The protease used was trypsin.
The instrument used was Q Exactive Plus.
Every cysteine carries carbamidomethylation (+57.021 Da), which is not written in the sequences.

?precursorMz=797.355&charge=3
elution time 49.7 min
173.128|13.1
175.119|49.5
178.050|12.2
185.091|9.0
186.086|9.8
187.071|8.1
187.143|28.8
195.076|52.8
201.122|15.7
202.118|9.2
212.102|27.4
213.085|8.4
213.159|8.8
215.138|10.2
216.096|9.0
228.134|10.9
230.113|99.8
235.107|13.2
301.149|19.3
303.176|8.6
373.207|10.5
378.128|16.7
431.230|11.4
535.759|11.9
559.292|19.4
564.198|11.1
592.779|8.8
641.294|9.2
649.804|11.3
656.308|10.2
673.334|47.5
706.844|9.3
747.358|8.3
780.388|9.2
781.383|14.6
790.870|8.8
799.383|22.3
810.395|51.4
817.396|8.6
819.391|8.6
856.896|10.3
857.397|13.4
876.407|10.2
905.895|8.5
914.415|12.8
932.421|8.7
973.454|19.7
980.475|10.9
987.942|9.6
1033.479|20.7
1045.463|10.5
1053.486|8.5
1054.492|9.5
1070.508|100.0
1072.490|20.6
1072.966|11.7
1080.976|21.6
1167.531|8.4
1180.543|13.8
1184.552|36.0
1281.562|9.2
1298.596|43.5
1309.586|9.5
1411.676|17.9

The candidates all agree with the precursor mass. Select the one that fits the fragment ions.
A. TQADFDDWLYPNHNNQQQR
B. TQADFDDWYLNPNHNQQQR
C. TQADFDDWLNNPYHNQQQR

The answer is C. Matched b and y fragment ions: 16 for A, 15 for B and 22 for C.

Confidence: secure, 99%
Marked peaks: [(1070.51, "y8"), (230.11, "b2"), (810.40, "y6"), (175.12, "y1"), (673.33, "y5"), (1298.60, "y10"), (1184.55, "y9"), (212.10, "b2-H2O"), (799.38, "y12^2"), (1080.98, "y17^2"), (973.45, "y7"), (559.29, "y4"), (301.15, "b3"), (1411.68, "y11"), (378.13, "internal-DFD"), (857.40, "y13^2 13C"), (914.42, "y14^2"), (535.76, "y8^2"), (431.23, "y3"), (649.80, "y10^2"), (228.13, "internal-LN"), (1045.46, "y16^2"), (856.90, "y13^2"), (656.31, "y5-NH3"), (987.94, "y15^2"), (1054.49, "y8-NH3 13C"), (202.12, "a2"), (1281.56, "y10-NH3"), (641.29, "y10-NH3^2"), (592.78, "y9^2"), (790.87, "y12-NH3^2"), (303.18, "y2"), (905.90, "y14-NH3^2"), (1053.49, "y8-NH3"), (213.09, "b2-NH3"), (1167.53, "y9-NH3"), (187.07, "internal-AD")]